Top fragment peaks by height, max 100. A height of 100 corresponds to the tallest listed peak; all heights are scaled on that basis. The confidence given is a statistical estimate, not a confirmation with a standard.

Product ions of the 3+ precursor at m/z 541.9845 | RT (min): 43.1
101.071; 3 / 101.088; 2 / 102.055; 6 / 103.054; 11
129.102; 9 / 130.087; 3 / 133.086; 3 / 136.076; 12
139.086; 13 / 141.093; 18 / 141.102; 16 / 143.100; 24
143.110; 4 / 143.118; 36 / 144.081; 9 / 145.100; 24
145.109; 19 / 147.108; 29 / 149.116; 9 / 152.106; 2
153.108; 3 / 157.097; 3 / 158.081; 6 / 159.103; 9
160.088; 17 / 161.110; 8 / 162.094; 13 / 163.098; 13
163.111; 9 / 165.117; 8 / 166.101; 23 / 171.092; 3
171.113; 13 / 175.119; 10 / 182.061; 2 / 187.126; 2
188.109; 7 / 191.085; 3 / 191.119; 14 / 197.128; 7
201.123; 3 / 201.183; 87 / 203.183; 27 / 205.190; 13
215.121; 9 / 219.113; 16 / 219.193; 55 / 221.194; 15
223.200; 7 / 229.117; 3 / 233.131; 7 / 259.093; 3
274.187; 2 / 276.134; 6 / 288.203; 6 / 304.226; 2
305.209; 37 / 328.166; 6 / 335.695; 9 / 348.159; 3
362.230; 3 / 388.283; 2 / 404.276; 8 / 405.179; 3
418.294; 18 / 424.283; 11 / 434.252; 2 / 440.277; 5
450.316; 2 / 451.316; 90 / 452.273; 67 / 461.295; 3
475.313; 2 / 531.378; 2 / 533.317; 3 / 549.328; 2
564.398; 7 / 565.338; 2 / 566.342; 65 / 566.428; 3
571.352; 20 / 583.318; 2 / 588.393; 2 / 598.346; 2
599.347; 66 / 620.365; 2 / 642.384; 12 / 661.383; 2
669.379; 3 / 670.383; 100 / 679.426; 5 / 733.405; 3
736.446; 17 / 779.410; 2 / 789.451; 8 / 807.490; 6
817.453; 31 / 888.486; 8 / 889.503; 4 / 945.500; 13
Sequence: [+304.2054]-FFAFAGIDK[+304.2054]
Match confidence: secure
Modified residues: an iTRAQ 8-plex tag on the N-terminus and an iTRAQ 8-plex tag on K9
Formula: C65[13C]14H118N16[15N]2O18
Theoretical neutral mass: 1622.9282 Da
Precursor error: +2.1 ppm
Backbone bonds with an ion: 7 of 8
Taxon: Microcystis aeruginosa
Measured neutral mass: 1622.932 Da
Fragment assignments:
451.316 → y_1
566.342 → y_2
679.426 → y_3
736.446 → y_4
807.490 → y_5
599.347 → b_2
670.383 → b_3
817.453 → b_4
888.486 → b_5
945.500 → b_6
424.283 → a_1
571.352 → a_2
642.384 → a_3
789.451 → a_4
276.134 → internal FAG
305.209 → intact tag

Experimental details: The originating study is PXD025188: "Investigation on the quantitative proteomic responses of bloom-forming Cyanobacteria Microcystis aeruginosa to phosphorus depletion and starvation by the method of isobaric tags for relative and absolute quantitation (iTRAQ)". This one is from Microcystis aeruginosa. The study asks how phosphorus limitation changes the proteome of the bloom-forming cyanobacterium Microcystis aeruginosa FACHB-905 and its microcystin production. Cultures were grown for 7 days at 5.4, 0.054 or 0 mg/L phosphorus, and biological replicates were combined in one 8-plex iTRAQ experiment. The runs are the 15 SCX fractions of that single labelled mixture. Sample conditions: strain: FACHB-905; material: cells; medium: BG-11 with varied phosphorus; time: 7 days; mixed conditions: phosphorus 5.4 mg/L (2 replicates), 0.054 mg/L (3 replicates), 0 mg/L (3 replicates); fraction: SCX fraction 6. Digestion protease: trypsin. Instrument and fragmentation method: Q Exactive HF, HCD.